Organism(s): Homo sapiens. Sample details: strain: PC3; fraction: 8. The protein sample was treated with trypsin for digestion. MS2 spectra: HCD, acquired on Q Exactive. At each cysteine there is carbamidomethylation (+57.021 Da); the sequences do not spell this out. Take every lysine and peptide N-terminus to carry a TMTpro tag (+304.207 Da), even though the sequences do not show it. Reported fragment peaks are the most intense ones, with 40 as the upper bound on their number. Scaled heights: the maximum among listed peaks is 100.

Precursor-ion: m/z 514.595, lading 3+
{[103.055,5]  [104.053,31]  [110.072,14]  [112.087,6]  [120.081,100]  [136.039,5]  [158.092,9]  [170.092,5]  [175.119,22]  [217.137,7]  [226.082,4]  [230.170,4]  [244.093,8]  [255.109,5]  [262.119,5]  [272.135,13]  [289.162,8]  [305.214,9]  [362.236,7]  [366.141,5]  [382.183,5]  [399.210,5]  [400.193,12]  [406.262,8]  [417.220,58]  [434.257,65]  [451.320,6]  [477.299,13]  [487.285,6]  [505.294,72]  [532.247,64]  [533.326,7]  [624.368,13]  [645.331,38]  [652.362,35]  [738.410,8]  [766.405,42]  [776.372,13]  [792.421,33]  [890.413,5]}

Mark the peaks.
y1+ (175.119), y2+ (289.162), y3+ (417.220), y4+ (532.247), y5+ (645.331), y6+ (776.372), y7+ (890.413), b1+ (434.257), b2+ (505.294), b3+ (652.362), b4+ (766.405), y1-NH3+ (158.092), y2-NH3+ (272.135), y3-H2O+ (399.210), y3-NH3+ (400.193), b2-H2O+ (487.285), a1+ (406.262), a2+ (477.299), a3+ (624.368), a4+ (738.410), int DQ (244.093), int FN (262.119), imm M (104.053), imm R-NH3 (112.087), imm F (120.081), intact tag (305.214)

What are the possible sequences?
EAFNMIDQNR
How sure: firm

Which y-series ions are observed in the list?
y1, y2, y3, y4, y5, y6 and y7.